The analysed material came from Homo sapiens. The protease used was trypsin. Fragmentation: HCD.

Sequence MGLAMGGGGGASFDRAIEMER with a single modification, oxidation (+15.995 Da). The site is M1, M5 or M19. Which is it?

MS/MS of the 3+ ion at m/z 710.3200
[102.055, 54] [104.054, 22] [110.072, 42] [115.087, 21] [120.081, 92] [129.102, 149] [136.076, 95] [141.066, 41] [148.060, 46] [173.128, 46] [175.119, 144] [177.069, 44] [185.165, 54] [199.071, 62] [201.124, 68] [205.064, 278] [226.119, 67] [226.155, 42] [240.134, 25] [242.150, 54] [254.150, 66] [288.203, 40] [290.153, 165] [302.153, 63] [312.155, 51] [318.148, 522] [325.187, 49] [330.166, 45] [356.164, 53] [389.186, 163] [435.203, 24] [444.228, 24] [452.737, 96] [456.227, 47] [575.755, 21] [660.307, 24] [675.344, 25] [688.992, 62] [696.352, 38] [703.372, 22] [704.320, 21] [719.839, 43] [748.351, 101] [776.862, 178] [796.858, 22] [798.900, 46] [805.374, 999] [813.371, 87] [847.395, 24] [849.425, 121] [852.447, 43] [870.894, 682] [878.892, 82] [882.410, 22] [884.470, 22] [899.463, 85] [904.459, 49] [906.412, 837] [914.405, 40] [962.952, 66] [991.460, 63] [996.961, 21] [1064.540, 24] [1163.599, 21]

The assignment to M1 agrees with b3 at 318.148, y17++ at 870.894 and y18++ at 906.412, while the assignment to M5 does not. M1 fits y16++ at 805.374, y17++ at 870.894 and y18++ at 906.412; the alternative, M19, fails to. M(+15.99)GLAMGGGGGASFDRAIEMER, modified at M1.

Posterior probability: 90%
Assigned peaks: y1 175.12 | y3 435.20 | y7 904.46 | y7++ 452.74 | y13++ 719.84 | y15++ 776.86 | y16++ 805.37 | y17++ 870.89 | y18++ 906.41 | y19++ 962.95 | y20++ 991.46 | b2 205.06 | b3 318.15 | b4 389.19 | y5-NH3 660.31 | y5-H2O++ 330.17 | y7-NH3++ 444.23 | y16-NH3++ 796.86 | b2-CH4SO 141.07 | b3-CH4SO 254.15 | b4-CH4SO 325.19 | b5-CH4SO 456.23 | a2 177.07 | a3 290.15 | prec-CH4SO+++ 688.99 | prec-H2O+++ 704.32 | int. GLA 242.15 | imm E 102.06 | imm M 104.05 | imm F 120.08